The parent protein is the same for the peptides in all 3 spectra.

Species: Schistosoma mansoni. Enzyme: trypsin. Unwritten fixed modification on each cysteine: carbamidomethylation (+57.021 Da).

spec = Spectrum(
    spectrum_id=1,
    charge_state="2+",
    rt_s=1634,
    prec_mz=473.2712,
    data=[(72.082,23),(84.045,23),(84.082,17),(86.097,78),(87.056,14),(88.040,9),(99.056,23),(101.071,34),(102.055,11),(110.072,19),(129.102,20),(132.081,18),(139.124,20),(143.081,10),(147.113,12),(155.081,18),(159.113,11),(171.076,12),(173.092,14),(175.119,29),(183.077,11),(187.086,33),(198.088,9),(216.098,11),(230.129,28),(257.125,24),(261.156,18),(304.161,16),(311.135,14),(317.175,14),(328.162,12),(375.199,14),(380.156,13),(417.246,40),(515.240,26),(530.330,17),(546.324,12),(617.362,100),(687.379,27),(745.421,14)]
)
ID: NTLATANIK
Match confidence: almost certain, 99%
Marked peaks:
m/z 147.113: y1
m/z 546.324: y5
m/z 617.362: y6
m/z 216.098: b2
m/z 129.102: y1-H2O
m/z 198.088: b2-H2O
m/z 87.056: a1
m/z 84.082: immonium K-NH3
m/z 86.097: immonium L/I

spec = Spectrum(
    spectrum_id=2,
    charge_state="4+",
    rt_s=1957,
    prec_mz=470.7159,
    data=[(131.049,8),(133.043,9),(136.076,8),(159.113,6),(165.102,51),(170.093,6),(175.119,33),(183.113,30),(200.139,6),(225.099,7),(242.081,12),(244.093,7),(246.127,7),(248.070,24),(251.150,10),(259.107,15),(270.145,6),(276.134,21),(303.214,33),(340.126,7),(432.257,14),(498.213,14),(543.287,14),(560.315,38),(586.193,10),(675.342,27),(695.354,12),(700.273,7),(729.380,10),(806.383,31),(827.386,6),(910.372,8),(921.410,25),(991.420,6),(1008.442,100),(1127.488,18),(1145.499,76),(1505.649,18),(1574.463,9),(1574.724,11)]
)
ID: FQVSCIHSDMDQEKR
Match confidence: almost certain, 99%
Marked peaks:
m/z 175.119: y1
m/z 303.214: y2
m/z 432.257: y3
m/z 560.315: y4
m/z 675.342: y5
m/z 806.383: y6
m/z 921.410: y7
m/z 1008.442: y8
m/z 1145.499: y9
m/z 1505.649: y12
m/z 276.134: b2
m/z 543.287: y4-NH3
m/z 991.420: y8-NH3
m/z 1127.488: y9-H2O
m/z 259.107: b2-NH3
m/z 225.099: internal-HS
m/z 244.093: internal-DQ
m/z 248.070: internal-SC
m/z 251.150: internal-IH
m/z 340.126: internal-HSD
m/z 498.213: internal-SCIH
m/z 133.043: immonium C(cam)

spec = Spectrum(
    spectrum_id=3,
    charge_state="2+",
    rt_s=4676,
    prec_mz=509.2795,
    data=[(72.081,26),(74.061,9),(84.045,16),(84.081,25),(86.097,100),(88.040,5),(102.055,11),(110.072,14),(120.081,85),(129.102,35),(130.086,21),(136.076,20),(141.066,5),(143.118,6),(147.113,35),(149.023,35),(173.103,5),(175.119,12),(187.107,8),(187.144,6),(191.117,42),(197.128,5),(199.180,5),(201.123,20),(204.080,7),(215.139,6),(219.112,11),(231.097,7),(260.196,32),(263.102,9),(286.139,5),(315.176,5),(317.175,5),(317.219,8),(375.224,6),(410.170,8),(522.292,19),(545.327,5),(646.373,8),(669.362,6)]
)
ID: EELTLDGIK
Match confidence: highly likely, 90%
Marked peaks:
m/z 147.113: y1
m/z 260.196: y2
m/z 317.219: y3
m/z 545.327: y5
m/z 646.373: y6
m/z 129.102: y1-H2O
m/z 130.086: y1-NH3
m/z 315.176: y6-NH3++
m/z 102.055: a1
m/z 231.097: a2
m/z 286.139: internal-LDG
m/z 74.061: immonium T
m/z 84.045: immonium E-H2O
m/z 84.081: immonium K-NH3
m/z 86.097: immonium L/I
m/z 88.040: immonium D

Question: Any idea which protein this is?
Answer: RNA helicase (G4LXB6).

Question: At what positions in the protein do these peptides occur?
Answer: NTLATANIK (155-163), EELTLDGIK (225-233), FQVSCIHSDMDQEKR (283-297).

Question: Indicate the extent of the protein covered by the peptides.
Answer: 33 of 392 residues; coverage 8%.